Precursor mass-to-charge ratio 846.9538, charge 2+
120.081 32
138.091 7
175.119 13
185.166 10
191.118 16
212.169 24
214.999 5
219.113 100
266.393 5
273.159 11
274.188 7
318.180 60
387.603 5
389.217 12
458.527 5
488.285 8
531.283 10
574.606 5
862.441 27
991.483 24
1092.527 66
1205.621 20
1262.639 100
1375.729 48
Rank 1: FAVLGLTESLMQEVR
Estimated confidence: 0.99
Runners-up: none found
Modifications: none
Calculated mass: 1691.8916 Da
Bonds covered: 10 of 14
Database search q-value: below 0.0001
Species: Bacillus subtilis
Identified fragments: y1 175.119; y2 274.188; y4 531.283; y7 862.441; y8 991.483; y9 1092.527; y10 1205.621; y11 1262.639; y12 1375.729; b2 219.113; b3 318.180; b5 488.285; a2 191.118; imm. F 120.081

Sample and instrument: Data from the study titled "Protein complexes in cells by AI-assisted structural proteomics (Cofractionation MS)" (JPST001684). Biological source: Bacillus subtilis subsp. subtilis str. 168. Recorded for this sample: strain: 168. The proteins had been digested by trypsin. Instrument: Q Exactive.